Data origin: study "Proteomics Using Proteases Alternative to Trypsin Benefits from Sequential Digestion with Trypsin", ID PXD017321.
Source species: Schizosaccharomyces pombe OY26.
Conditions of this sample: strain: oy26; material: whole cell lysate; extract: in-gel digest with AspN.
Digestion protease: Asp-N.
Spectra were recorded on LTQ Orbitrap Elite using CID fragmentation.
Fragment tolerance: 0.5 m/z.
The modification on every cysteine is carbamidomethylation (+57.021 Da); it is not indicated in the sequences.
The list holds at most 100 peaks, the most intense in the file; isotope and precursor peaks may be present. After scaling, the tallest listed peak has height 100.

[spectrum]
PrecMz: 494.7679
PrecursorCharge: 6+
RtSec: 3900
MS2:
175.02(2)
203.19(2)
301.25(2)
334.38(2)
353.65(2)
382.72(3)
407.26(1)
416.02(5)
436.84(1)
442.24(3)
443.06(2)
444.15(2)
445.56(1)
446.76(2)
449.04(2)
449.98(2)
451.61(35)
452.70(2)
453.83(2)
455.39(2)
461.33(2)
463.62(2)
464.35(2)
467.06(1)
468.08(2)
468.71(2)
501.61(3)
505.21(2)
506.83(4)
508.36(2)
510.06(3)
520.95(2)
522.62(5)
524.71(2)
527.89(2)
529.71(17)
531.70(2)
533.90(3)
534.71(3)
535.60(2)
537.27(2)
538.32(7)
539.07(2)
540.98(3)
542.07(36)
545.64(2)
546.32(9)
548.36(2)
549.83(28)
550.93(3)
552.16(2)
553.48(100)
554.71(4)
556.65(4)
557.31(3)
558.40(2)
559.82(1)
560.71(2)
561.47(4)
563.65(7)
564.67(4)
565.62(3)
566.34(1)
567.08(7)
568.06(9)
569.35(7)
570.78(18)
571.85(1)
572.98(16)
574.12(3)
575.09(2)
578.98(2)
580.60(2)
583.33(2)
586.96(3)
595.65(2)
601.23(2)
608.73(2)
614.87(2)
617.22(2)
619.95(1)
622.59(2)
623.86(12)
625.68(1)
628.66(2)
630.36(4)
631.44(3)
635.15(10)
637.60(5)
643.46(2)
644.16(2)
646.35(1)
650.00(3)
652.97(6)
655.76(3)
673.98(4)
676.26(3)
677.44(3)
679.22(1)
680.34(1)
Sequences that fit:
1) DSGPAPKLYEKFHFTTSGVAQRAKKTV - secure
Chemical formula: C134H211N37O39; Theoretical neutral mass: 2962.5665 Da; Intensity explained: 20%; Protein: Probable transketolase (SPBC2G5.05, Q9URM2); Taxon: Schizosaccharomyces pombe; Observed mass: 2962.564 Da
Identified fragments: {"546.32": "y5", "451.61": "y8^2 +AQR", "572.98": "y11^2 +SGV", "623.86": "y12^2 +T", "203.19": "b2 +DS", "635.15": "b7-H2O", "529.71": "b10^2 or y10^2"}